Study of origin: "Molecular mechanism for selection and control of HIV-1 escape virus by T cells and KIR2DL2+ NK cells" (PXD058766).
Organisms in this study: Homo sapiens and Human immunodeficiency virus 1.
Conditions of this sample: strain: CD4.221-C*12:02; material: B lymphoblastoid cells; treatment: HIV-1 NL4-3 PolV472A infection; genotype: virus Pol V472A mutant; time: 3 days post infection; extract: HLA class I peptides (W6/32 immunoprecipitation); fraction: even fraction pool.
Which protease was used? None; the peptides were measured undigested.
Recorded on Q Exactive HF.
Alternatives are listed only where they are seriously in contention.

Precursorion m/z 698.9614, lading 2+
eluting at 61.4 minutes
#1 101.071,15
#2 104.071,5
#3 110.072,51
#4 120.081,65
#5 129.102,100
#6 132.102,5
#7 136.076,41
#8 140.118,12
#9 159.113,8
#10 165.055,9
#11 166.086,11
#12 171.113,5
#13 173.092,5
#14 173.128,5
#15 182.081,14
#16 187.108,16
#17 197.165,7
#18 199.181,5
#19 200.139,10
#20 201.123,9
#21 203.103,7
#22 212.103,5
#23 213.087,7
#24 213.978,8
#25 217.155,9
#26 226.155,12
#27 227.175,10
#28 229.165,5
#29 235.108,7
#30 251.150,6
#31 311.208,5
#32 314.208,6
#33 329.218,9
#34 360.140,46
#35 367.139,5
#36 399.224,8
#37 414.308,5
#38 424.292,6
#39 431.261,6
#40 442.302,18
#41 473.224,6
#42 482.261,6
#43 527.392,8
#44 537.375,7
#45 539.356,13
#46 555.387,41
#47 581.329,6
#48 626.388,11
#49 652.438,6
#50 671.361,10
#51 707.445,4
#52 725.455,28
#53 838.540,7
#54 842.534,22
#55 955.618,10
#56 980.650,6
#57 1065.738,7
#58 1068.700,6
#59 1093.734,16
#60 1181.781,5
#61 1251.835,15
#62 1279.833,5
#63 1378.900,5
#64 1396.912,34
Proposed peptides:
1. KSIILPKSLISVV (near certain)
Modified residues: none | Molecular formula: C66H121N15O17 | Calculated monoisotopic mass: 1395.9065 Da | Precursor mass error: +1.3 ppm | Bonds covered: 9 of 12 | Protein: Interferon gamma receptor 1 (IFNGR1, P15260) | Position in protein: 279-291 | Observed mass: 1395.908 Da
Fragment annotation:
217.155 y2
311.208 b3-H2O
314.208 internal-SII
329.218 b3
414.308 a4
424.292 b4-H2O
442.302 b4
527.392 a5
537.375 b5-H2O
539.356 internal-PKSLI
555.387 b5
626.388 internal-PKSLIS
652.438 b6
842.534 y8
955.618 y9
980.650 b9
1065.738 a10
1068.700 y10
1093.734 b10
1181.781 y11
1251.835 a12
1279.833 b12
1396.912 p